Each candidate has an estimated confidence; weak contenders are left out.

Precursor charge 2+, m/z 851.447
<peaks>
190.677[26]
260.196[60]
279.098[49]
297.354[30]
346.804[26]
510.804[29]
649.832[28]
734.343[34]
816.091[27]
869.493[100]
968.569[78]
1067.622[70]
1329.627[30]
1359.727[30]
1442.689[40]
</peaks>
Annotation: 260.196 -> y2 | 279.098 -> b2 | 734.343 -> b6 | 869.493 -> y7 | 968.569 -> y8 | 1067.622 -> y9 | 1329.627 -> b11 | 1442.689 -> b12
Ranked matches: {"YDENLVVHDIMLLK": "90%"}
Bonds covered: 6 of 13
Protein match: Chymase (Cma1, P21844)
Species: Mus musculus
Neutral mass: 1700.879 Da
Stretches of unproven order: Y1-D2, E3-L5, H8-M11, L13-K14

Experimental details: organism=Mus musculus. Digest: trypsin. MS2 spectra: HCD, acquired on Orbitrap Exploris 480.